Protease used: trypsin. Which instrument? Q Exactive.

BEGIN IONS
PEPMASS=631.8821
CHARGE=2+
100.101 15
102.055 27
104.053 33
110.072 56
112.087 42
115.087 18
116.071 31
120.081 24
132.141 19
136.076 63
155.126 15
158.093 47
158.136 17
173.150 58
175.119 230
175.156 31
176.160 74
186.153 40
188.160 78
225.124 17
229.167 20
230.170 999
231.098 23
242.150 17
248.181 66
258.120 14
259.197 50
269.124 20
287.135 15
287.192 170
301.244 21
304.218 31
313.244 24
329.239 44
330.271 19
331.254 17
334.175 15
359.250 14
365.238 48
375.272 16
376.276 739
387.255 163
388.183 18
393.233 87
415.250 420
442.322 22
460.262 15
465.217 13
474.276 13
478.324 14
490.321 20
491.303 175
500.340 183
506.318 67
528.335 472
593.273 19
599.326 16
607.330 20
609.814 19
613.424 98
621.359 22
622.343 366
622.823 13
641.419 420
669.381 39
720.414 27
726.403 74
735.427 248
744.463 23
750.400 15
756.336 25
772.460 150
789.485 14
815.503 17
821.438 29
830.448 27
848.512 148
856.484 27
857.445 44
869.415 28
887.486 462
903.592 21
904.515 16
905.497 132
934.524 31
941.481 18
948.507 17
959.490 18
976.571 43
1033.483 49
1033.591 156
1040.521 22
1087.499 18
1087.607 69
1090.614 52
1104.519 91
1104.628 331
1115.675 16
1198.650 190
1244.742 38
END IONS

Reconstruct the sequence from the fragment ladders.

The precursor ion at m/z 631.8821 carries charge 2+, so its neutral mass is 1261.750 Da.

The y series is read from the C-terminus and starts from water plus a proton (19.018):
y1 376.276: +357.258 = K(+229.16)
y 490.321: +114.045 = perhaps N, or G + G
y 621.359: +131.038 = M
y 750.400: +129.041 = E
y 821.438: +71.038 = A
y 934.524: +113.086 = L/I
From the last y ion to the intact peptide (MH+): 328.23 = V with the terminal +229.16

Reading the b ions from the N-terminus, with a proton (1.007) as the start:
b1 329.239: +328.232 = V with the terminal +229.16
b2 442.322: +113.083 = L/I
b 887.486: +445.164 = a gap, left open
From: last b ion; to: whole peptide (MH+ - H2O); difference: 357.26 = K(+229.16)

Sequence with mass gaps: (+229.16)-VLAEM{114.045}K(+229.16). Mass does not tell L from I, so L stands for either.

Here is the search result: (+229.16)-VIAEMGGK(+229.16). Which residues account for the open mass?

- GG: calculated 114.043, observed 114.045
Peptide mass: 1261.747 Da (calculated).

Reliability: highly likely
Fragment ions: 376.276: y1 | 490.321: y3 | 621.359: y4 | 750.400: y5 | 821.438: y6 | 934.524: y7 | 329.239: b1 | 442.322: b2 | 887.486: b7 | 359.250: y1-NH3 | 301.244: a1 | 102.055: imm E | 104.053: imm M | 230.170: tag ion